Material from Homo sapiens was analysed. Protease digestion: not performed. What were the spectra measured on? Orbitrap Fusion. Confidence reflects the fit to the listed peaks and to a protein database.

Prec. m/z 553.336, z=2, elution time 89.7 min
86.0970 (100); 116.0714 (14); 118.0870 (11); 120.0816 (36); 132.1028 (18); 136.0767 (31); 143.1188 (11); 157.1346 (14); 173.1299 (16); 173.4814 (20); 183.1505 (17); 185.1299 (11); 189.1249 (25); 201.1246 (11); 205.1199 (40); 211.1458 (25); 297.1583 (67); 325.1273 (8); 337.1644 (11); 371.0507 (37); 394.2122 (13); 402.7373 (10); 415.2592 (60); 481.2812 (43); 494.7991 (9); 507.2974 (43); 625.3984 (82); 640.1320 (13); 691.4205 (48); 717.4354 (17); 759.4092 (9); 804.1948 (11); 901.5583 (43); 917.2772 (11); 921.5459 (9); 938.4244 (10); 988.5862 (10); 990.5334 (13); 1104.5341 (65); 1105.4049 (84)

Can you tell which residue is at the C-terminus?
The residue is valine (V).

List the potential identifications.
ALPAQPLPLSV
Match confidence: confident, 99%

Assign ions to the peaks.
| m/z | ion |
|---|---|
| 86.10 | immonium L/I |
| 118.09 | y1 |
| 157.13 | a2 |
| 173.13 | internal-LS-CO |
| 183.15 | internal-LP-CO |
| 185.13 | b2 |
| 201.12 | internal-LS |
| 205.12 | y2 |
| 211.15 | internal-LP |
| 297.16 | internal-PAQ |
| 394.21 | internal-PAQP |
| 415.26 | y4 |
| 481.28 | b5 |
| 507.30 | internal-PAQPL |
| 625.40 | y6 |
| 691.42 | b7 |
| 901.56 | b9 |
| 921.55 | y9 |
| 988.59 | b10 |

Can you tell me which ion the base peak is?
mz=86.0970; ion=immonium L/I; description=the immonium ion of leucine or isoleucine

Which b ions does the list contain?
b2, b5, b7, b9 and b10.

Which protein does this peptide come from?
Neurogenic locus notch homolog protein 3 (NOTCH3, Q9UM47), residues 2286 to 2296.